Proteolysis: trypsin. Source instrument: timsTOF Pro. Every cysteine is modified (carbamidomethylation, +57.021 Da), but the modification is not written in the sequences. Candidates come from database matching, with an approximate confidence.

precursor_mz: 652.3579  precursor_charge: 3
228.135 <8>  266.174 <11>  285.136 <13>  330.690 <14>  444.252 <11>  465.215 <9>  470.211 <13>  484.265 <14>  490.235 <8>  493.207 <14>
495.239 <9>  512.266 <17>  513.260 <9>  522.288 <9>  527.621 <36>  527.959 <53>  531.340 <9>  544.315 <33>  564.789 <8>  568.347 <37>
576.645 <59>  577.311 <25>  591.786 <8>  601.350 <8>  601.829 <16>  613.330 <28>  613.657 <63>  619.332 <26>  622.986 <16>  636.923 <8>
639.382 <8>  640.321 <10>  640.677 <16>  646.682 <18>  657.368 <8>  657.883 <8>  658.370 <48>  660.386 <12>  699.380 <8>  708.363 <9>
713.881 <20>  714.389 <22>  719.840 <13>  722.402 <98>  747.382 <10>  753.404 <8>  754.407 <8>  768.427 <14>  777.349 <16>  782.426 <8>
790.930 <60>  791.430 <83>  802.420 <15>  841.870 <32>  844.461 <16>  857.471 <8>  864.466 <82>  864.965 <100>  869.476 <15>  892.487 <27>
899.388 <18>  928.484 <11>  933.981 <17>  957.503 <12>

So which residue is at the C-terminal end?
The residue is arginine (R).

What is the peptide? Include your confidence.
1. VKFHQLDITNVESIRR [90%]

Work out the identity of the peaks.
864.97: y14 2+ iso1, 722.40: y12 2+, 791.43: y13 2+ iso1, 864.47: y14 2+, 790.93: y13 2+, 576.65: y14 3+, 527.96: y13 3+ iso1, 658.37: y11 2+, 527.62: y13 3+, 544.32: y9 2+, 714.39: y12-NH3 2+ iso1, 713.88: y12-NH3 2+, 646.68: precursor-NH3 3+, 601.83: y10 2+, 330.69: y5 2+, 957.50: y8-NH3, 660.39: y5, 266.17: y4 2+, 747.38: b13-H2O 2+, 531.34: y4, 782.43: y13-NH3 2+